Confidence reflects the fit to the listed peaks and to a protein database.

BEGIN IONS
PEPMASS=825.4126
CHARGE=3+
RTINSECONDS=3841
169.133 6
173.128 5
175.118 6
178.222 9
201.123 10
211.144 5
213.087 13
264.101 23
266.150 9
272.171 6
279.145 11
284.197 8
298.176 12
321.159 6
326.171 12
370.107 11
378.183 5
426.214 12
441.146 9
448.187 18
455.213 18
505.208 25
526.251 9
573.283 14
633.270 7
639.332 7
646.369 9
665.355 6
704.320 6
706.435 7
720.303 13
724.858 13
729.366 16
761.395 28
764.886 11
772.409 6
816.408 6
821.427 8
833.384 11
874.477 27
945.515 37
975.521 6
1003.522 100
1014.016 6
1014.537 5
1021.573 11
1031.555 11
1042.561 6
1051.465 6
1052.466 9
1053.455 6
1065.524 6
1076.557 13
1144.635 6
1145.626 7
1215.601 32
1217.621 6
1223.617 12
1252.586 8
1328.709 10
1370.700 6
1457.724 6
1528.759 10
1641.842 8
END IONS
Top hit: RFQTIDIEPDIEALLSQGPSC(+71.04)A [medium]
Observed mass: 2473.216 Da
Explained peaks:
* 173.128 = internal-LS-28
* 201.123 = internal-LS
* 213.087 = internal-PD
* 264.101 = y2
* 326.171 = internal-PDI
* 448.187 = y4
* 455.213 = internal-DIEP
* 505.208 = y5
* 526.251 = internal-PDIEA
* 633.270 = y6
* 639.332 = internal-PDIEAL
* 646.369 = b5
* 720.303 = y7
* 729.366 = b12^2+
* 761.395 = b6
* 764.886 = b13^2+
* 821.427 = b14^2+
* 833.384 = y8
* 874.477 = b7
* 975.521 = a8
* 1003.522 = b8
* 1014.016 = b18^2+
* 1215.601 = b10
* 1457.724 = b12
* 1528.759 = b13
* 1641.842 = b14

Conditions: Sample origin: Homo sapiens. Sample conditions: strain: HEK-293T; material: cells; genotype: Flag empty vector; treatment: anti-Flag immunoprecipitation; time: 48 h after transfection; extract: Flag M2-agarose pull-down, SDS-PAGE. Peptides were generated by digestion with trypsin. The mass spectrometer used was Orbitrap Fusion Lumos, with HCD as the fragmentation method.